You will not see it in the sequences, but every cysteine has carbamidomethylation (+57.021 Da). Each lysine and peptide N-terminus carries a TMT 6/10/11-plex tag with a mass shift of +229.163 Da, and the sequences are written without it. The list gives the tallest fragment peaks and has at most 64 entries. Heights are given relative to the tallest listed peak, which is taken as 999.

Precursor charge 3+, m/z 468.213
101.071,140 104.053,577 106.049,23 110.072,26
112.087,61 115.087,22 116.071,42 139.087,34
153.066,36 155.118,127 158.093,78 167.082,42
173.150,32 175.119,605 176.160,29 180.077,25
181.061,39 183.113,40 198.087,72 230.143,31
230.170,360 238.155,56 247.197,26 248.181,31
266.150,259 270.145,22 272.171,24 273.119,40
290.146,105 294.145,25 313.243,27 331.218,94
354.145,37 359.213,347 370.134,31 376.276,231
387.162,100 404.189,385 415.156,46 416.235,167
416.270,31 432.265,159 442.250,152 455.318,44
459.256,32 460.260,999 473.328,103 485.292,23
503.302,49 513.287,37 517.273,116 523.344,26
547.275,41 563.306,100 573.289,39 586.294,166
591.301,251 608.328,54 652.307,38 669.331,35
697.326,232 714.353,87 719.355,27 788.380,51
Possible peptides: {"ETMQS(+79.97)LNDR": "confident, 99%"}
PTMs: phosphorylation on S5
Chemical formula: C50[13C]4H93N15[15N]O23PS
Cleavages seen: 8 of 8
Peak annotations:
101.071,140(Imm-Q) 104.053,577(Imm-M) 106.049,23(unknown) 110.072,26(unknown)
112.087,61(Imm-R-17) 115.087,22(unknown) 116.071,42(unknown) 139.087,34(unknown)
153.066,36(unknown) 155.118,127(unknown) 158.093,78(y1-17) 167.082,42(unknown)
173.150,32(unknown) 175.119,605(y1) 176.160,29(unknown) 180.077,25(unknown)
181.061,39(unknown) 183.113,40(unknown) 198.087,72(unknown) 230.143,31(unknown)
230.170,360(cleaved tag) 238.155,56(unknown) 247.197,26(unknown) 248.181,31(unknown)
266.150,259(unknown) 270.145,22(unknown) 272.171,24(unknown) 273.119,40(y2-17)
290.146,105(y2) 294.145,25(unknown) 313.243,27(unknown) 331.218,94(a1)
354.145,37(unknown) 359.213,347(b1) 370.134,31(unknown) 376.276,231(unknown)
387.162,100(y3-17) 404.189,385(y3) 415.156,46(unknown) 416.235,167(unknown)
416.270,31(unknown) 432.265,159(a2) 442.250,152(b2-18) 455.318,44(unknown)
459.256,32(unknown) 460.260,999(b2) 473.328,103(unknown) 485.292,23(unknown)
503.302,49(unknown) 513.287,37(unknown) 517.273,116(y4) 523.344,26(unknown)
547.275,41(unknown) 563.306,100(a3) 573.289,39(b3-18) 586.294,166(y5-98)
591.301,251(b3) 608.328,54(unknown) 652.307,38(unknown) 669.331,35(unknown)
697.326,232(unknown) 714.353,87(y6-98) 719.355,27(b4) 788.380,51(b5-98)

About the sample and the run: The sample originates from Homo sapiens. Sample details: strain: MCF-7; material: cells; mixed conditions: estrogen; estrogen plus rapamycin. The experiment used Q Exactive as its mass spectrometer.